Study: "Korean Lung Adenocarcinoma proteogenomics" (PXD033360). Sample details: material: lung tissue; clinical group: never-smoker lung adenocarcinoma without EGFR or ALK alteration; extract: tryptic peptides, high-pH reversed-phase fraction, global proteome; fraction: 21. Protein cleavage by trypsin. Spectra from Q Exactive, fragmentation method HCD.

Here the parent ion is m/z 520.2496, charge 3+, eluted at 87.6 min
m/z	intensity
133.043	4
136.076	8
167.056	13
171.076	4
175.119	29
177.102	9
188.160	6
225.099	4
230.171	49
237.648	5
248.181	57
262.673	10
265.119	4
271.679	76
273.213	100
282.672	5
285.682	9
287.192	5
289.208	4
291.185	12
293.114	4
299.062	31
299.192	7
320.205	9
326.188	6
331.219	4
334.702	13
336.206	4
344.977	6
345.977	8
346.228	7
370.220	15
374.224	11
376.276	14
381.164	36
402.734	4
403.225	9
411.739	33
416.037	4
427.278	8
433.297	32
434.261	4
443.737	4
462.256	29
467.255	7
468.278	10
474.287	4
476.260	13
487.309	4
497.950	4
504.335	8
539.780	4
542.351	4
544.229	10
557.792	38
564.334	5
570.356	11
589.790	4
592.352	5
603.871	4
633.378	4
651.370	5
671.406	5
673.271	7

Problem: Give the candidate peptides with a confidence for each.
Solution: (tmt)-C(triox)YEM(ox)ASHLRR, 90%

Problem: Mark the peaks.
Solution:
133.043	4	unknown
136.076	8	immonium Y
167.056	13	unknown
171.076	4	unknown
175.119	29	y_1
177.102	9	unknown
188.160	6	unknown
225.099	4	unknown
230.171	49	cleaved tag
237.648	5	unknown
248.181	57	unknown
262.673	10	unknown
265.119	4	unknown
271.679	76	unknown
273.213	100	unknown
282.672	5	y_4-NH3^2
285.682	9	unknown
287.192	5	unknown
289.208	4	unknown
291.185	12	y_4^2
293.114	4	unknown
299.062	31	unknown
299.192	7	unknown
320.205	9	unknown
326.188	6	y_5-NH3^2
331.219	4	y_2
334.702	13	y_5^2
336.206	4	unknown
344.977	6	unknown
345.977	8	unknown
346.228	7	unknown
370.220	15	y_6^2
374.224	11	unknown
376.276	14	unknown
381.164	36	b_1
402.734	4	unknown
403.225	9	unknown
411.739	33	y_7-CH4SO^2
416.037	4	unknown
427.278	8	y_3-NH3
433.297	32	unknown
434.261	4	unknown
443.737	4	y_7^2
462.256	29	unknown
467.255	7	unknown
468.278	10	unknown
474.287	4	unknown
476.260	13	unknown
487.309	4	unknown
497.950	4	unknown
504.335	8	unknown
539.780	4	unknown
542.351	4	unknown
544.229	10	b_2
557.792	38	y_9-CH4SO^2
564.334	5	y_4-NH3
570.356	11	unknown
589.790	4	y_9^2
592.352	5	unknown
603.871	4	unknown
633.378	4	unknown
651.370	5	y_5-NH3
671.406	5	unknown
673.271	7	b_3

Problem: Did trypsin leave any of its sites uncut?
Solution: After R9; 1 in total.

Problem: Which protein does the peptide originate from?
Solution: Profilin-1 (PFN1, P07737), residues 128 to 137.

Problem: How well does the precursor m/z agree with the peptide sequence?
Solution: m/z (calc) = 520.2483; error = +2.5 ppm.

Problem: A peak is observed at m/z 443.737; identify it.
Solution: The peak at m/z 443.737 is the ion y_7^2, which here means the last 7 residues (MASHLRR), charge 2+.